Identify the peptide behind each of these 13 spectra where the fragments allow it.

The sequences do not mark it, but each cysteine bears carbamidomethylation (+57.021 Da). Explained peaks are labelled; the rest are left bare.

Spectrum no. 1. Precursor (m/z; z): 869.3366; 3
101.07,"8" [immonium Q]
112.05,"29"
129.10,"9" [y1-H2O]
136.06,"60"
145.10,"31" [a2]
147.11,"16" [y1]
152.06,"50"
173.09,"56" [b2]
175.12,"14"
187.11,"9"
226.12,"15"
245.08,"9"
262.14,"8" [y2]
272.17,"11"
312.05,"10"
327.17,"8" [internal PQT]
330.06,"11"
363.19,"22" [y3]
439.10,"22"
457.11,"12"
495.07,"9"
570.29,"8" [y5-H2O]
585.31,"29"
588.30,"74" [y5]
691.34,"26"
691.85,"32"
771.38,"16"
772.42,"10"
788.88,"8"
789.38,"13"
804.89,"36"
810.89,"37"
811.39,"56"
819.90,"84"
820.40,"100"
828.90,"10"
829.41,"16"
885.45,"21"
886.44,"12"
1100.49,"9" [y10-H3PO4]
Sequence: TAVSEDEDVEM(ox)ADAS(ph)DEQPQTDK
Confidence: fairly high
Monoisotopic mass: 2604.9898 Da

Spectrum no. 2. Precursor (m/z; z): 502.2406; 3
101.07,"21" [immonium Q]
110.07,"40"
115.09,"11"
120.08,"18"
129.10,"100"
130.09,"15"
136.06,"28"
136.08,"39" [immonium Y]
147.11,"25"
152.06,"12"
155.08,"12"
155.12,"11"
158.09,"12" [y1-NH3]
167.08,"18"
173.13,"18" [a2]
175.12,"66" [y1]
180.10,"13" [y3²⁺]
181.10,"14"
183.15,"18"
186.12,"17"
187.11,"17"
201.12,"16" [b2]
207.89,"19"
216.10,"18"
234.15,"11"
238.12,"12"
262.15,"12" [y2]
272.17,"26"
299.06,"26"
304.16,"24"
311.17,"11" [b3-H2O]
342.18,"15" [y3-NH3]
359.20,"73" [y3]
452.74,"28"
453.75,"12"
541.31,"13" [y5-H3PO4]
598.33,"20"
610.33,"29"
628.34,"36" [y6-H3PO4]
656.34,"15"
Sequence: LSQYSTVSS(ph)IPSR
Confidence: medium
Close rivals: LSQYSTVS(ph)SIPSR (very low)

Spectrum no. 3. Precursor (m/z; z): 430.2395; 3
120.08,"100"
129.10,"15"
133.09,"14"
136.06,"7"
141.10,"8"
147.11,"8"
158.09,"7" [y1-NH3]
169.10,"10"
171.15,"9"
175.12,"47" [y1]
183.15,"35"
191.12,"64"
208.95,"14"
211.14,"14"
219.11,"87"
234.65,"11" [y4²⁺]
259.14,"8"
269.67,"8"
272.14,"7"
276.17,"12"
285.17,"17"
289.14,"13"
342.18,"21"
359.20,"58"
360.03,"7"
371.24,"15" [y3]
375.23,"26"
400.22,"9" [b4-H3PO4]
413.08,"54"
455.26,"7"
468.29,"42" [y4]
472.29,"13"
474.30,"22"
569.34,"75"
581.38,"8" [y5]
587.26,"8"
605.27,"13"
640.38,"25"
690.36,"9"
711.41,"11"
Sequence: KSTT(ph)PILPPVR
Confidence: low
Close rivals: KS(ph)TTPILPPVR (very low); KST(ph)TPILPPVR (very low)

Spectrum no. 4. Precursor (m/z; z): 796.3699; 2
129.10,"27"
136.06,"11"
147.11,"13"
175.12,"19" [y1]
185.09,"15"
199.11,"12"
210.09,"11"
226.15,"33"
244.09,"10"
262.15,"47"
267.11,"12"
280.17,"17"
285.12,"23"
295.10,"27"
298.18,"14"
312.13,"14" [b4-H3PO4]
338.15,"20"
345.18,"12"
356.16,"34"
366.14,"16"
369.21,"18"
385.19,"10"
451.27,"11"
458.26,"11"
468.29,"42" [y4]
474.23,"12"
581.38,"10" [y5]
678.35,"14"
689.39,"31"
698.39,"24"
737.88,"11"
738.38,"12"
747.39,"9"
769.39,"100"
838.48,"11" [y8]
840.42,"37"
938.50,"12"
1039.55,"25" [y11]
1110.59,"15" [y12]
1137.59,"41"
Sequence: QGS(ph)GAAGGSGAELPPVR picked at isotope +1
Confidence: fairly high
Monoisotopic mass: 1589.7199 Da

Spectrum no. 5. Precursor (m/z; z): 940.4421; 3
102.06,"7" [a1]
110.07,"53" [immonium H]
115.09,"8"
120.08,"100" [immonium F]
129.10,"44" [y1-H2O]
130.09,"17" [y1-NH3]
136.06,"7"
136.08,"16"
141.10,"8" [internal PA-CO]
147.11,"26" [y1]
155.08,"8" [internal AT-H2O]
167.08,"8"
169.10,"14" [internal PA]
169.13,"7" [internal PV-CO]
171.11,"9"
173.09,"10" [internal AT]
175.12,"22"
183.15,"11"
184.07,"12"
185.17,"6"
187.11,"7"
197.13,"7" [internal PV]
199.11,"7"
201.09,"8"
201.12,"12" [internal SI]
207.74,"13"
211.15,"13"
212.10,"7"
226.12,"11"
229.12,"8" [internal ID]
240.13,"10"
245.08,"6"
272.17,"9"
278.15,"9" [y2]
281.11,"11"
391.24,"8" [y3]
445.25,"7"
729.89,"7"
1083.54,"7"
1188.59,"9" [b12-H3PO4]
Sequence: ESGS(ph)PAPREPVVHEGQGFATSIDLMK
Confidence: very low
Close rivals: ESGSPAPREPVVHEGQGFATS(ph)IDLMK (very low); ES(ph)GSPAPREPVVHEGQGFATSIDLMK (very low); ESGSPAPREPVVHEGQGFAT(ph)SIDLMK (very low)

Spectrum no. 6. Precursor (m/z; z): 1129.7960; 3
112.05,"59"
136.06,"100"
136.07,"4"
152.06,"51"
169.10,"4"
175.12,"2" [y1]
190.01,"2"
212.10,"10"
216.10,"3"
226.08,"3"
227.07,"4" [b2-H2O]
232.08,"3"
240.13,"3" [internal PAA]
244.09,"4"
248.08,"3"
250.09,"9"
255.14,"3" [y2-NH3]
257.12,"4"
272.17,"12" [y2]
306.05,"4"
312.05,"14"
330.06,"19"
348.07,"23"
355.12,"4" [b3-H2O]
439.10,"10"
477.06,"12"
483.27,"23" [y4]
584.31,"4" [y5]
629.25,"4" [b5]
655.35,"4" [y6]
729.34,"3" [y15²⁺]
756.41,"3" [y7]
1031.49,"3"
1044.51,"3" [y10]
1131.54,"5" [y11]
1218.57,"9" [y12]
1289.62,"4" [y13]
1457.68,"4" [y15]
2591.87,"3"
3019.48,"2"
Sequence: (ac)-SDQQQQS(ph)QPGSGTST(ph)PNPAASSSSNTATPNPR
Confidence: very low
Close rivals: (ac)-SDQQQQS(ph)QPGSGTS(ph)TPNPAASSSSNTATPNPR (very low); (ac)-SDQQQQSQPGSGTS(ph)T(ph)PNPAASSSSNTATPNPR (very low); (ac)-SDQQQQSQPGS(ph)GTST(ph)PNPAASSSSNTATPNPR (very low)

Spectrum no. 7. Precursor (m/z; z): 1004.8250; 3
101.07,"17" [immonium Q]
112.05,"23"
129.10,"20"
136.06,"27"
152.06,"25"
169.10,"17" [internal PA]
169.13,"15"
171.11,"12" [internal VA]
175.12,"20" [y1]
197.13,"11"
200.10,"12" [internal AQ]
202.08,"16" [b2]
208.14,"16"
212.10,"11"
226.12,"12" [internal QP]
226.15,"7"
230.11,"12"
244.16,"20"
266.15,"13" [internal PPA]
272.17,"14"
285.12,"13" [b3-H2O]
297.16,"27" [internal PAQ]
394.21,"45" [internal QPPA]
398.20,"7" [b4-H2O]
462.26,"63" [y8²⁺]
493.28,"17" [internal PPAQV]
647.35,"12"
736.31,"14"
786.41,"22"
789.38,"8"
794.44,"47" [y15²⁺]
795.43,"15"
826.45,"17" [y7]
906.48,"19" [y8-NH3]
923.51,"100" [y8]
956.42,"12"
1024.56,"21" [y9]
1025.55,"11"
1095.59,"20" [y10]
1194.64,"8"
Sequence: NSTLS(ph)ITSNANNQPPAQVATPPAQQQVR
Confidence: very low
Close rivals: NST(ph)LSITSNANNQPPAQVATPPAQQQVR (very low); NSTLSIT(ph)SNANNQPPAQVATPPAQQQVR (very low); NSTLSITS(ph)NANNQPPAQVATPPAQQQVR (very low)

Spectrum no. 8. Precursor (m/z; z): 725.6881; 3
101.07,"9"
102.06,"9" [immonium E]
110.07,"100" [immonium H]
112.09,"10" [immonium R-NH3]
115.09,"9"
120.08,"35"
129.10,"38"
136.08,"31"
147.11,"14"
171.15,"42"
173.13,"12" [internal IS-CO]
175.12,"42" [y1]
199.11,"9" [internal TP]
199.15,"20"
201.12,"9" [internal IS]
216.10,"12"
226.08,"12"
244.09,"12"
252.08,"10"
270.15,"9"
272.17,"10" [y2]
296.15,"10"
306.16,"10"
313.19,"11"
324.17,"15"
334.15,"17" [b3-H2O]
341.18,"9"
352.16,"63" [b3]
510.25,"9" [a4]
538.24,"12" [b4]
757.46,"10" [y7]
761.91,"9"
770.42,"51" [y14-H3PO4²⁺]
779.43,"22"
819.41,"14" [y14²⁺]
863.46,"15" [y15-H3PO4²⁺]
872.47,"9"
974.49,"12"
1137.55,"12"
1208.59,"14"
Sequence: (ac)-ATHWPPRS(ph)PHEALISTPR
Confidence: fairly high
Monoisotopic mass: 2174.0422 Da

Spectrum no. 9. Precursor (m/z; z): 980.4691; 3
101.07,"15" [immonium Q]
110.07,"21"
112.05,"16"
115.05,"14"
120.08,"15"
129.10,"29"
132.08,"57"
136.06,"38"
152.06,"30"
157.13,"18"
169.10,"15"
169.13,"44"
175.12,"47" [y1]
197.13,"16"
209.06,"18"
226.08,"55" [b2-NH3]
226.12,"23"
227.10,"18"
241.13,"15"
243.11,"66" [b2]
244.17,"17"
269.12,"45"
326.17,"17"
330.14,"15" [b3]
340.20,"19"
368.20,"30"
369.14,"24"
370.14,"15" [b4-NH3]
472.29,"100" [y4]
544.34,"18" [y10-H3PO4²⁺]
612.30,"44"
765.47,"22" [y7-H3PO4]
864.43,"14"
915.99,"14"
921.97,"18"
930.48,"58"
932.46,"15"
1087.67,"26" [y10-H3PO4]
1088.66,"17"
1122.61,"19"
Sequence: NQSGISSSATEGPVGSKS(ph)PPKPLT(ph)PSIR
Confidence: low
Close rivals: NQSGISSSATEGPVGS(ph)KSPPKPLT(ph)PSIR (very low)

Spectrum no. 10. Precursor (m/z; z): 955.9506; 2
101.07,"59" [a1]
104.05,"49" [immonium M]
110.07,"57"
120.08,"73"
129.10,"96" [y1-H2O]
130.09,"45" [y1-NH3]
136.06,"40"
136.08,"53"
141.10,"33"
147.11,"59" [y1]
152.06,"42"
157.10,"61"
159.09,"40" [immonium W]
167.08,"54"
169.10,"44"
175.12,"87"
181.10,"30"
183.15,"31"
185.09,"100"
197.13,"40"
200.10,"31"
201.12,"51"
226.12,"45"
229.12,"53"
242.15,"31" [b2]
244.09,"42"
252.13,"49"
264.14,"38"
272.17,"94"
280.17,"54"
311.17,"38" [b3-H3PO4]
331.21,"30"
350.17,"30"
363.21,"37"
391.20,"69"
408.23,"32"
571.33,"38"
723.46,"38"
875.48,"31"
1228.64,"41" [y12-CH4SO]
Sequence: QLS(ph)PLPM(ox)LGSNGVSTWK
Confidence: low
Close rivals: PGATTTKPGASTSAGAS(ph)RGR (very low); QLSPLPM(ox)LGSNGVS(ph)TWK (very low)

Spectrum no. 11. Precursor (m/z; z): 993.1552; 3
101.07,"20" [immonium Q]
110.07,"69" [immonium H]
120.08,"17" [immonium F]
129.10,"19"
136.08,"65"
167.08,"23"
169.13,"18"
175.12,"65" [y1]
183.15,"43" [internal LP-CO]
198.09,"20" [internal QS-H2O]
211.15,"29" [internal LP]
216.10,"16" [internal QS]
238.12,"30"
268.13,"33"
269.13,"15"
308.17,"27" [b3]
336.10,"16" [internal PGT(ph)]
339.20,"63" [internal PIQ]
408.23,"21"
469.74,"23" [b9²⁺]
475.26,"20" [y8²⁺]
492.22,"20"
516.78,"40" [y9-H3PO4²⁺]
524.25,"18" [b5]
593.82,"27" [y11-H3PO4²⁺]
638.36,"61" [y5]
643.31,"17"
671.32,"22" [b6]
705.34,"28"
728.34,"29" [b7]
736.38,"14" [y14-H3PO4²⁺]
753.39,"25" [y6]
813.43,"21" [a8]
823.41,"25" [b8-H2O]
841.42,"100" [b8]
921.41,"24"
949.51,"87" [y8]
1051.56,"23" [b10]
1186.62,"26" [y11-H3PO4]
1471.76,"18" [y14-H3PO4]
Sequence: LGHSEFGLPIQSAAPSTPGT(ph)PVDSTFKR
Confidence: high
Monoisotopic mass: 2976.4383 Da

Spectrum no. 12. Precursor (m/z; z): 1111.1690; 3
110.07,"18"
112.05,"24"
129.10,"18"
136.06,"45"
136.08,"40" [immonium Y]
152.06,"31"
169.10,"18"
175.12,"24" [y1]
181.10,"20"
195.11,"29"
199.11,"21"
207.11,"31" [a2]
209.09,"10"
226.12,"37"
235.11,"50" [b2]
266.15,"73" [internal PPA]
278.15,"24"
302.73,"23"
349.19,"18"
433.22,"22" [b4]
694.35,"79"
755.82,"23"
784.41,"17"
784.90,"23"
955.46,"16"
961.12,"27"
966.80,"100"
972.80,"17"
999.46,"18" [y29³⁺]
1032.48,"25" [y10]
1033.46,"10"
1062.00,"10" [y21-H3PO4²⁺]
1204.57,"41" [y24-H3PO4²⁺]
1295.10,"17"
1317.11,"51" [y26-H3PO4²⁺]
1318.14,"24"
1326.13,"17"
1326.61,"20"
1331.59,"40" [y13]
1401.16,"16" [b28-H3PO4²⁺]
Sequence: YATPPAPQPSTSRPPS(ph)GLDGQNPSQSAENGSR
Confidence: low
Close rivals: YATPPAPQPSTS(ph)RPPSGLDGQNPSQSAENGSR (low)

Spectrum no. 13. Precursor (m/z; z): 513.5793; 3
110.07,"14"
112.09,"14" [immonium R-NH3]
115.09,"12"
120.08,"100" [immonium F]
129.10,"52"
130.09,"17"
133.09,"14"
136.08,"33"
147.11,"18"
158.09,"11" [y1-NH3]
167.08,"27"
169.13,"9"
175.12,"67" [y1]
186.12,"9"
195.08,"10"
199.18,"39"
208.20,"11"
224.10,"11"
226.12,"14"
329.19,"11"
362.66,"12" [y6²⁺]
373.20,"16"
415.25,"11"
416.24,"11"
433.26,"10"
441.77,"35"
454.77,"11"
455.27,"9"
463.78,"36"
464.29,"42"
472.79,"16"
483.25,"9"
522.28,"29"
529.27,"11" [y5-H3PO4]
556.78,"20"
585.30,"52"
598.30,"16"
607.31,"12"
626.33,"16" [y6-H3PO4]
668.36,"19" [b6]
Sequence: KPVDEVFPSS(ph)PTR
Confidence: low
Close rivals: KPVDEVFPS(ph)SPTR (very low)

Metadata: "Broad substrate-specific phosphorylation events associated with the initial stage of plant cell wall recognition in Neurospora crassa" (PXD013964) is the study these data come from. Derived from Neurospora crassa. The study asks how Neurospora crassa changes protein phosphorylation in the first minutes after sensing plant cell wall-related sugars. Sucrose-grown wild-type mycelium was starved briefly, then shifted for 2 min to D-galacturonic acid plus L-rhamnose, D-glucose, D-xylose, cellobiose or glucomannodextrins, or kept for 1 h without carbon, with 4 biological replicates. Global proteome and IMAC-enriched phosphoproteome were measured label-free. Digestion enzyme: trypsin. Mass spectrometer used: Q Exactive.